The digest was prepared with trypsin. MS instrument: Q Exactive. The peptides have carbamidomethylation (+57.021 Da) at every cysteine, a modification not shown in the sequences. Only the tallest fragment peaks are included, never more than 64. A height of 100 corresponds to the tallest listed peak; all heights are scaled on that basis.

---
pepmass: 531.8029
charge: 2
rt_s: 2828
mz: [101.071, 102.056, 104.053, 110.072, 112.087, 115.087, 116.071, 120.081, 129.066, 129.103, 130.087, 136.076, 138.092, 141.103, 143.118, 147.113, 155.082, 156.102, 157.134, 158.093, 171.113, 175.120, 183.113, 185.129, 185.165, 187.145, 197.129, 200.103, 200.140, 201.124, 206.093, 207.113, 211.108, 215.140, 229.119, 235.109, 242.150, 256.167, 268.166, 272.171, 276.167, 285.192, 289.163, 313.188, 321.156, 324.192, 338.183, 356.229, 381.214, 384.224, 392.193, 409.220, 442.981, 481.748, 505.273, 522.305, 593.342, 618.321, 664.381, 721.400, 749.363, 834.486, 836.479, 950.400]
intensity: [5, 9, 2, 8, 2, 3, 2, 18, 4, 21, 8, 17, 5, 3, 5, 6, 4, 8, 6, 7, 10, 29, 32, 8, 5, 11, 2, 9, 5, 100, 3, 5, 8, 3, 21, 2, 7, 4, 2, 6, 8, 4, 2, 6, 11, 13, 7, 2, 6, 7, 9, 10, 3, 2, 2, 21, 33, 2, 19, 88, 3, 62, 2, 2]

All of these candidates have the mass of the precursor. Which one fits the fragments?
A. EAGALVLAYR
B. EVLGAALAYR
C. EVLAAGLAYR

Choose B, EVLGAALAYR. Count the b and y ions that match: 4 for A, 9 for B and 7 for C.

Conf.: high, 99%
Marked peaks: 175.120 -> y1+ | 338.183 -> y2+ | 409.220 -> y3+ | 522.305 -> y4+ | 593.342 -> y5+ | 664.381 -> y6+ | 721.400 -> y7+ | 834.486 -> y8+ | 229.119 -> b2+ | 158.093 -> y1-NH3+ | 321.156 -> y2-NH3+ | 392.193 -> y3-NH3+ | 211.108 -> b2-H2O+ | 324.192 -> b3-H2O+ | 381.214 -> b4-H2O+ | 102.056 -> a1+ | 201.124 -> a2+ | 101.071 -> int. GA-CO | 129.066 -> int. GA | 143.118 -> int. LG-CO | 157.134 -> int. AL-CO | 171.113 -> int. LG | 185.129 -> int. AL | 200.103 -> int. GAA | 207.113 -> int. AY-CO | 235.109 -> int. AY | 242.150 -> int. LGA | 256.167 -> int. AAL | 313.188 -> int. LGAA | 112.087 -> immonium R-NH3 | 136.076 -> immonium Y